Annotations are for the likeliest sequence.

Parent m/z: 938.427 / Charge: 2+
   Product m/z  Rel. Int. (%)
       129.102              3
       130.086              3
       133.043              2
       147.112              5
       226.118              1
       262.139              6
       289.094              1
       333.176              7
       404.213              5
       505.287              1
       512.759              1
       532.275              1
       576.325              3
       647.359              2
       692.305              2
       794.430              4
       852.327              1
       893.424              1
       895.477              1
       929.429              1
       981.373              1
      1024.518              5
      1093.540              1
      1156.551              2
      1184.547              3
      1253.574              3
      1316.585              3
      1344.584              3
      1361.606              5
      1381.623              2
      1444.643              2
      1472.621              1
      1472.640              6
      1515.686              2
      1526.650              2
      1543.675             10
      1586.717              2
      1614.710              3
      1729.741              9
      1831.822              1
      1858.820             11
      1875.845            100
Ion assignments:
1875.85: parent
1543.68: b12
1729.74: b14
333.18: y3
1472.64: b11
262.14: y2
404.21: y4
1024.52: b8
147.11: y1
794.43: b6
1344.58: b10
1316.59: a10
1184.55: b9
1614.71: b13
129.10: y1-H2O
576.33: b4
130.09: y1-NH3
647.36: b5
1515.69: a12
1156.55: a9
1444.64: a11
1586.72: a13
692.31: y6
1526.65: b12-NH3
133.04: imm C(cam)
929.43: parent-H2O++
532.28: y5
852.33: y7
512.76: b8++
505.29: b3
981.37: y8
895.48: b7
Peptide call: RYK[Carbamidomethyl]AAFTEC[Carbamidomethyl]C[Carbamidomethyl]QAADK
Confidence: 40%
Not ruled out: [Carbamidomethyl]-RYKAAFTEC[Carbamidomethyl]C[Carbamidomethyl]QAADK, probability 30%
The fragments leave the site open.
Precursor neutral mass: 1874.839 Da

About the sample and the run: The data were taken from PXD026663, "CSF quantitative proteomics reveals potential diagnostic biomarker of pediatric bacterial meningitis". The sample is from Homo sapiens. The proteins had been digested by trypsin. Run on Q Exactive. Fragment peaks have been charge-reduced to 1+ wherever their charge could be determined.